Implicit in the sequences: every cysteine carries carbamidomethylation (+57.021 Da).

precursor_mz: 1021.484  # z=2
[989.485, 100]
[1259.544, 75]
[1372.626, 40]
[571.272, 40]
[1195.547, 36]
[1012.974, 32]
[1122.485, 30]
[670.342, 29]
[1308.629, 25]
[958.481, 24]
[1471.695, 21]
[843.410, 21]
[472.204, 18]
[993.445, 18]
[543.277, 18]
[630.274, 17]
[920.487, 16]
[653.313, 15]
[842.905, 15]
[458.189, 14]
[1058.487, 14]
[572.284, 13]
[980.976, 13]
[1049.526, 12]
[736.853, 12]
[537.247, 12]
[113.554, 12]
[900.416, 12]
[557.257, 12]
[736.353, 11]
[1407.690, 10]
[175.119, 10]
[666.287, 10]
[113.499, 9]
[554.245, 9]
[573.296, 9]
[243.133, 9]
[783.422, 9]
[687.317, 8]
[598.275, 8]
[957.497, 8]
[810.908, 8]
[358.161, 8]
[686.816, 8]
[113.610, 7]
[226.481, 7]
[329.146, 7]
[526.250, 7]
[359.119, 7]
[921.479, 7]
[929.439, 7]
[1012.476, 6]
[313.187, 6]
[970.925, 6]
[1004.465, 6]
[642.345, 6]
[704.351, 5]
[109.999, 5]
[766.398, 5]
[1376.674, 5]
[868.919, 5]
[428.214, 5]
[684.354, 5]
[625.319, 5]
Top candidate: IEDNVVIHENNVENM[+15.9949]TR
ID confidence: almost certain
Formula: C83H136N26O32S | Intensity explained: 84% | Observed mass: 2040.953 Da
Fragment matches: 175.119 = y1+, 243.133 = b2+, 313.187 = int NVV, 329.146 = int DNV, 358.161 = b3+, 359.119 = int EDN, 428.214 = int DNVV, 458.189 = int EDNV, 472.204 = b4+, 537.247 = y4+, 543.277 = a5+, 554.245 = b5-NH3+, 571.272 = b5+, 598.275 = y10-CH4SO++, 630.274 = y10++, 642.345 = a6+, 653.313 = b6-NH3+, 666.287 = y5+, 670.342 = b6+, 686.816 = y11++, 687.317 = y11++ M+1, 704.351 = y12-CH4SO++, 736.353 = y12++, 736.853 = y12++ M+1, 766.398 = b7-NH3+, 783.422 = b7+, 810.908 = y14-CH4SO++, 842.905 = y14++, 843.410 = y14++ M+1, 900.416 = y15++, 920.487 = b8+, 929.439 = y8-CH4SO+, 989.485 = precursor-CH4SO++, 993.445 = y8+, 1012.476 = precursor-H2O++, 1012.974 = precursor-NH3++, 1049.526 = b9+, 1058.487 = y9-CH4SO+, 1122.485 = y9+, 1195.547 = y10-CH4SO+, 1259.544 = y10+, 1308.629 = y11-CH4SO+, 1372.626 = y11+, 1376.674 = b12+, 1407.690 = y12-CH4SO+, 1471.695 = y12+

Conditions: Cleavage enzyme: trypsin. Acquired on Orbitrap Exploris 480 with HCD.